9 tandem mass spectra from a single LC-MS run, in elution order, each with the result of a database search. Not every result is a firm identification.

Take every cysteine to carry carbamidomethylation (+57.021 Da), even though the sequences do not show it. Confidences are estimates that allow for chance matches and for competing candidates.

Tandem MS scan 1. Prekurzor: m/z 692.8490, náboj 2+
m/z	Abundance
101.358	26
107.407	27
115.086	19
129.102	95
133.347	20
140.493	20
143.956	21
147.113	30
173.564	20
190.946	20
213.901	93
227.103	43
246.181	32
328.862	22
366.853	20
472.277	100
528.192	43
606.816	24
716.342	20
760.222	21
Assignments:
  147.11 y1 +K
  246.18 y2 +V
  472.28 y4 +PE
  716.34 y6 +ED
  129.10 y1-H2O
  528.19 int(PADED)
Likeliest peptide: KKEPADEDPEVK 0.80 / anything else 0.20
Neutral mass: 1383.683 Da

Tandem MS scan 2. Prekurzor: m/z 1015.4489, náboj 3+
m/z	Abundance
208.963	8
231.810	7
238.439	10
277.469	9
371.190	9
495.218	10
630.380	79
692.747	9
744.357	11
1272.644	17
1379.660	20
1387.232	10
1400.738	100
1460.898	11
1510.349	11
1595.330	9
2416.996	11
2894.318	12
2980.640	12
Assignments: nothing assigned
Likeliest peptide: unknown
Neutral mass: 3043.325 Da

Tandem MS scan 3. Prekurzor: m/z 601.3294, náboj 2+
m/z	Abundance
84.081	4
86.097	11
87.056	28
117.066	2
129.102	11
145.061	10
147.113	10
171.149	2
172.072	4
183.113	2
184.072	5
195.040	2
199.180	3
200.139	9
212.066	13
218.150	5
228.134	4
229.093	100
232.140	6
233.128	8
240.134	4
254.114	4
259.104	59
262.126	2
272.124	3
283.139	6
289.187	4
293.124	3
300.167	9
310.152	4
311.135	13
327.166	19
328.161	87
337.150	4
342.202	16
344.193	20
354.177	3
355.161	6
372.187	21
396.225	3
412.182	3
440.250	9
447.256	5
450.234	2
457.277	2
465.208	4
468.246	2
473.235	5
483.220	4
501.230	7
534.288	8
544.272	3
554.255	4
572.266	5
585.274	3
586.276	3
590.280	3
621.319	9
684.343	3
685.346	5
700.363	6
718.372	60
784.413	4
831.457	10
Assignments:
  147.11 y1 +K
  218.15 y2 +A
  534.29 y6
  621.32 y7 +S
  718.37 y8 +P
  831.46 y9 +L
  129.10 y1-H2O
  200.14 y2-H2O
  700.36 y8-H2O
  354.18 b3-NH3
  84.08 imm. K-NH3
  86.10 imm. L/I
Likeliest peptide: VRDLPSGSATAK 0.95
Species: Saccharomyces cerevisiae
Neutral mass: 1200.644 Da

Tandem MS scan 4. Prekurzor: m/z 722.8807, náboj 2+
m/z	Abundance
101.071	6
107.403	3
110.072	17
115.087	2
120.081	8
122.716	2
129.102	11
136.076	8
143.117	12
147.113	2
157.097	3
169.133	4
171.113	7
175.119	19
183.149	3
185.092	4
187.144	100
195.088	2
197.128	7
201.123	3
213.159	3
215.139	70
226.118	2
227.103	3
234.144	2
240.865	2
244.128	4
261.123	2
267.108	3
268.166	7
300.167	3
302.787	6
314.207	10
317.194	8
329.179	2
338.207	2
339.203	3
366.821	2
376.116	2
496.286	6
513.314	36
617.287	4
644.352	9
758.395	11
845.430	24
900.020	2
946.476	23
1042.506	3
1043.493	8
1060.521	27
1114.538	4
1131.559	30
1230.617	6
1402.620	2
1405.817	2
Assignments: nothing assigned
Likeliest peptide: no peptide assigned
Neutral mass: 1443.747 Da

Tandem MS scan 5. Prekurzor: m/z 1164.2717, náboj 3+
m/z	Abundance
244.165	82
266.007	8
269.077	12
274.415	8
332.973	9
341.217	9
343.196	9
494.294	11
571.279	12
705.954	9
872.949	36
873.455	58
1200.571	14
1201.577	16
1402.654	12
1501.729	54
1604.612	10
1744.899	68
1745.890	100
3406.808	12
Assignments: nothing assigned
Likeliest peptide: no peptide assigned
Neutral mass: 3489.793 Da

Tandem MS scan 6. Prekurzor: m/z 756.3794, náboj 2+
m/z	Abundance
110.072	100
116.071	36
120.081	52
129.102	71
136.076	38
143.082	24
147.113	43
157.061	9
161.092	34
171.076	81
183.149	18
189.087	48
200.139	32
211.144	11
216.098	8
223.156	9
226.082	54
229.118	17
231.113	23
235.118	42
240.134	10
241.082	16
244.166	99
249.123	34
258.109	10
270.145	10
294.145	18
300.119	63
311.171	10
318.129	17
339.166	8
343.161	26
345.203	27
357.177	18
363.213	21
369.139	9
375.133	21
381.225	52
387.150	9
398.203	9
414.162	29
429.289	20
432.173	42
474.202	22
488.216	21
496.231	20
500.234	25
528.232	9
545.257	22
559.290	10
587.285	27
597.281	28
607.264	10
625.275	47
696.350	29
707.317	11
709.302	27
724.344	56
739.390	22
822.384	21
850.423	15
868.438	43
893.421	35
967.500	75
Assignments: nothing assigned
Likeliest peptide: not identified
Neutral mass: 1510.744 Da

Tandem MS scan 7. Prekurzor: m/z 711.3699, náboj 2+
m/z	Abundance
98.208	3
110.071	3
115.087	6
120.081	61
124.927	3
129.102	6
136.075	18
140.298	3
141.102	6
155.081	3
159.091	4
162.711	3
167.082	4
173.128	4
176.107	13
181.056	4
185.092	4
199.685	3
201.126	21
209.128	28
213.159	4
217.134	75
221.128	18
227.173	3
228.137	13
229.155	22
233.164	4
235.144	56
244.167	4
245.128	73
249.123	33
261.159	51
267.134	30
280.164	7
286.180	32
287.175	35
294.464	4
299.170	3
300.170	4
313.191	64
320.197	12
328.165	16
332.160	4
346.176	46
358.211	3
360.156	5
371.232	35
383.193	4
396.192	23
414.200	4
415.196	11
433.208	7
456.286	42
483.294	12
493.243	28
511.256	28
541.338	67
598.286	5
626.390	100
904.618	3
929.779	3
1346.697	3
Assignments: nothing assigned
Likeliest peptide: not identified
Neutral mass: 1420.725 Da

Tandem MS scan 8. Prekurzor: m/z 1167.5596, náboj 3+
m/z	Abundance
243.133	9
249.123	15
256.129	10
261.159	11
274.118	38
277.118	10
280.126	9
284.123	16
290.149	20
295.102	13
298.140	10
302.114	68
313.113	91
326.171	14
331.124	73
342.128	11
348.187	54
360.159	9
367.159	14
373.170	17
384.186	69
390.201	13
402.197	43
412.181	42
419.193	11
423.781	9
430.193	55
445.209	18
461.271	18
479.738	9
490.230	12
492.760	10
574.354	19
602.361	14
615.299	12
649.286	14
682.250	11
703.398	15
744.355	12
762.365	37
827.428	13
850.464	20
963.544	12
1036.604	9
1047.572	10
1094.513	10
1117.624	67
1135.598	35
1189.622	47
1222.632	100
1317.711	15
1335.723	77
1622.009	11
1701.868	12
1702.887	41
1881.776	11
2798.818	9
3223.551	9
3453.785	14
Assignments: nothing assigned
Likeliest peptide: no reliable match
Neutral mass: 3499.657 Da

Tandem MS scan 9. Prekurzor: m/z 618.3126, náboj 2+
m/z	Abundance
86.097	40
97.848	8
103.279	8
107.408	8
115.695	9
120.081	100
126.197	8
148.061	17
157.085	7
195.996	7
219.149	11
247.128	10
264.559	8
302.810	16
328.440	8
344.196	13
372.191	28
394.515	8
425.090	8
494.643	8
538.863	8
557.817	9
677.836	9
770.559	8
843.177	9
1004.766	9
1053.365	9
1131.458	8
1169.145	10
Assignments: nothing assigned
Likeliest peptide: unassigned
Neutral mass: 1234.611 Da

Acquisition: Biological source: Saccharomyces cerevisiae. Recorded for this sample: medium: YPD. The proteins underwent trypsin digestion. Mass spectrometer: Q Exactive HF.